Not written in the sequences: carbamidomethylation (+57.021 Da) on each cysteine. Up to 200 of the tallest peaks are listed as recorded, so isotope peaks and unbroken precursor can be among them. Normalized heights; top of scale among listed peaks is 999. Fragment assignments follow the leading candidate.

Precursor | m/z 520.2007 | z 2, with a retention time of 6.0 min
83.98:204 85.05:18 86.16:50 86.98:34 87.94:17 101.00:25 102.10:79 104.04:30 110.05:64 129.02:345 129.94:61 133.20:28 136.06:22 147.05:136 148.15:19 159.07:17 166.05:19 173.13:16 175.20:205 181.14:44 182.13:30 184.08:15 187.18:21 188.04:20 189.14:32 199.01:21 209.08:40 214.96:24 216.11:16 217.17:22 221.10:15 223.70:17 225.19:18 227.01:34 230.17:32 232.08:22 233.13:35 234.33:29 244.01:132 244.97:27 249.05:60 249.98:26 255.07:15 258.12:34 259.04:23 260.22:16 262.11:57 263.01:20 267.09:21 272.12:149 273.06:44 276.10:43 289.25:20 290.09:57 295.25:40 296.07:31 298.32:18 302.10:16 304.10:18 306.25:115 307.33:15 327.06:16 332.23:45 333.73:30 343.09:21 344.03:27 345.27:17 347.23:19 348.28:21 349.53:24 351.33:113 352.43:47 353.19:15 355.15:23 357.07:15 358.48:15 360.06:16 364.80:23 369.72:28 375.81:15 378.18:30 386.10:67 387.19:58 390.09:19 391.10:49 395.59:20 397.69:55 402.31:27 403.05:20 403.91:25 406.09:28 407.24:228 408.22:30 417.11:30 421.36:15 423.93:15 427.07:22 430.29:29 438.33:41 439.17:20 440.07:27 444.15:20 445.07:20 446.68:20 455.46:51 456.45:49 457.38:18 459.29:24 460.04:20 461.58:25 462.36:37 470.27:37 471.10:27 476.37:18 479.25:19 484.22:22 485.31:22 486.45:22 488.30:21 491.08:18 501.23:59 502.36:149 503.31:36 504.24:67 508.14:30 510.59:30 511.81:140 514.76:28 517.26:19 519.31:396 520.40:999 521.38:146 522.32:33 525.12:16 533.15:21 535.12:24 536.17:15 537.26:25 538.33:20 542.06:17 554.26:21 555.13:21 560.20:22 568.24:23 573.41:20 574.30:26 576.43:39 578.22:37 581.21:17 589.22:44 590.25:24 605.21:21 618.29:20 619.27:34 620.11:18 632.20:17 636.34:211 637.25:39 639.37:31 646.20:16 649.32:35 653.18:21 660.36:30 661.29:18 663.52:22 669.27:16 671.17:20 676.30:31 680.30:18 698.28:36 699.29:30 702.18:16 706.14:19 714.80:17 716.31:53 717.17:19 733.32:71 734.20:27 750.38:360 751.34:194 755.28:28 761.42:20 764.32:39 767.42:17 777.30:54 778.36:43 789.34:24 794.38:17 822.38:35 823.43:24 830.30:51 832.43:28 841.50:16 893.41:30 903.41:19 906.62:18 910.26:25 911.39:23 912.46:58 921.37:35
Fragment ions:
  175.20 y1
  306.25 y2
  407.24 y3
  636.34 y5
  750.38 y6
  290.09 b2
  618.29 y5-H2O
  733.32 y6-NH3
  893.41 y7-NH3
  272.12 b2-H2O
  386.10 b3-H2O
  501.23 b4-H2O
  716.31 b6-H2O
  102.10 a1
  262.11 a2
  104.04 M immonium
  408.22 y3 isotope
  637.25 y5 isotope
  717.17 b6-H2O isotope
  734.20 y6-NH3 isotope
  751.34 y6 isotope
Proposed peptides:
#1 ECNDNTMR (confidence 99%)
Elemental formula: C37H62N14O17S2; Calculated mass: 1038.3859 Da; Precursor mass error: +0.9 ppm; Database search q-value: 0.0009; Protein match: Anoctamin-10 (ANO10, Q9NW15); Location: 91-98; Measured neutral mass: 1038.387 Da

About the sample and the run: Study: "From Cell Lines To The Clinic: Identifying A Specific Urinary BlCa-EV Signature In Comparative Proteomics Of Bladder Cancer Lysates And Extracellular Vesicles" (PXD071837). This sample is of Homo sapiens origin. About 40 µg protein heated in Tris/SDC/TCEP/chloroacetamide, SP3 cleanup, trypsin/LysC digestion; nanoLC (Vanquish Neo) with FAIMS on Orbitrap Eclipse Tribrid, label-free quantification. The digestion used trypsin. Spectra were acquired by HCD fragmentation; the instrument was Orbitrap Eclipse. Low-resolution MS/MS; allow 0.5 m/z on fragment masses.